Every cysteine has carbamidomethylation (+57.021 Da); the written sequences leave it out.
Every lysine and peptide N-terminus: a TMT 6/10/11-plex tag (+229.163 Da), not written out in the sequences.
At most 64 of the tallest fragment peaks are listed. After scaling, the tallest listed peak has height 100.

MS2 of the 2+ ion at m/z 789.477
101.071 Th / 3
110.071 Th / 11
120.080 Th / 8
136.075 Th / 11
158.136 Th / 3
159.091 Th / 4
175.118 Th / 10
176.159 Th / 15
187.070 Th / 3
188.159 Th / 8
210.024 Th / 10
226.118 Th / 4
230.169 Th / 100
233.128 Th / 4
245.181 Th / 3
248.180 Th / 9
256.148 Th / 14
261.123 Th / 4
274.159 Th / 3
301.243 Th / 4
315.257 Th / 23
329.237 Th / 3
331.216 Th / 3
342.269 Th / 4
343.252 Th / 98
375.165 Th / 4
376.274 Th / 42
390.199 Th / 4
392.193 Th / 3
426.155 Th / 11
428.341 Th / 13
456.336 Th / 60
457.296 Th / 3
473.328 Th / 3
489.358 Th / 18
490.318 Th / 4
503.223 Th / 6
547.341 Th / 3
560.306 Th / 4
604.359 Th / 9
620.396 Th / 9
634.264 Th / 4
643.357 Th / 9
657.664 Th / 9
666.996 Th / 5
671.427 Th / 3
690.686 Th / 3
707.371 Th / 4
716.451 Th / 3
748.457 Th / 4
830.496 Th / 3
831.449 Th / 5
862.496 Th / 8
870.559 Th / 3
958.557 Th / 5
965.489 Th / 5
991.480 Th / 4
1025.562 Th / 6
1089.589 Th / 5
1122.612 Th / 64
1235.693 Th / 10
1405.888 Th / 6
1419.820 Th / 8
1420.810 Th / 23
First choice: LIPYNQMIK
Confidence in the match: 0.99
Mods: only the fixed ones | Molecular formula: C68[13C]8H126N14[15N]2O17S | Theoretical neutral mass: 1576.9417 Da | Intensity explained: 68% | Backbone bonds with an ion: 8 of 8 | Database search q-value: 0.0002 | Source protein: Arginase (NEMVEDRAFT_v1g241846, A7RZV8) | Position in protein: 333-341 | Protein's organism: Nematostella vectensis
Peak labels: 101.071 immonium Q, 136.075 immonium Y, 230.169 intact tag, 233.128 int PY-28, 261.123 int PY, 315.257 a1, 343.252 b1, 375.165 int PYN, 376.274 y1, 428.341 a2, 456.336 b2, 489.358 y2, 503.223 int PYNQ, 620.396 y3, 634.264 int PYNQM, 716.451 b4, 748.457 y4, 830.496 b5, 862.496 y5, 958.557 b6, 1025.562 y6, 1089.589 b7, 1122.612 y7, 1235.693 y8

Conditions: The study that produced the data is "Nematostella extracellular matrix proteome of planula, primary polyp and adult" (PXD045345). Species of origin: Nematostella vectensis. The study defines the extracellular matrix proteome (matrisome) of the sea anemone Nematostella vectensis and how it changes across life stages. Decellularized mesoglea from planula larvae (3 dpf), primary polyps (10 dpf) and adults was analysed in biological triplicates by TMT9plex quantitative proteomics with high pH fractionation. Recorded for this sample: material: decellularized mesoglea (extracellular matrix). Cleaved with trypsin. The instrument in this experiment was Q Exactive.